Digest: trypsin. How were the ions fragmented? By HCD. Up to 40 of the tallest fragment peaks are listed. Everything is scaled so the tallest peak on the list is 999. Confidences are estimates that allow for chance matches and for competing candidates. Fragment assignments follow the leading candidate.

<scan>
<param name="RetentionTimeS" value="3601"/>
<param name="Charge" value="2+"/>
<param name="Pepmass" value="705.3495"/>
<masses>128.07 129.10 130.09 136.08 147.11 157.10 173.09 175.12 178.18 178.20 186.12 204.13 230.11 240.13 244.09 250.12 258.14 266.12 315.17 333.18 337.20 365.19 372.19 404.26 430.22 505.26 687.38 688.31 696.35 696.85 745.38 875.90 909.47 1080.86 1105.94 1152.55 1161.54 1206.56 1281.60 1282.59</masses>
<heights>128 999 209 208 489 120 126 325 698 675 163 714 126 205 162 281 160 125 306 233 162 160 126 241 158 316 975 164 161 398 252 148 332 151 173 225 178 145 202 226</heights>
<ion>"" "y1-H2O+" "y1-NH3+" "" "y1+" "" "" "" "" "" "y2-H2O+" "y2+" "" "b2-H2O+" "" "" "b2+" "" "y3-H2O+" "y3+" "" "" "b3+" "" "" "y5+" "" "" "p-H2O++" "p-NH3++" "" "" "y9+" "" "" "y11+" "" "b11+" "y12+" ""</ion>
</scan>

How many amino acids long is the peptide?
Residues: 13.

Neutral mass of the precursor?
The neutral mass is 1408.684 Da, from (m/z − 1.00728) × 2.

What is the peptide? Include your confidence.
KENEGFTVTAEGK
Match probability: 0.99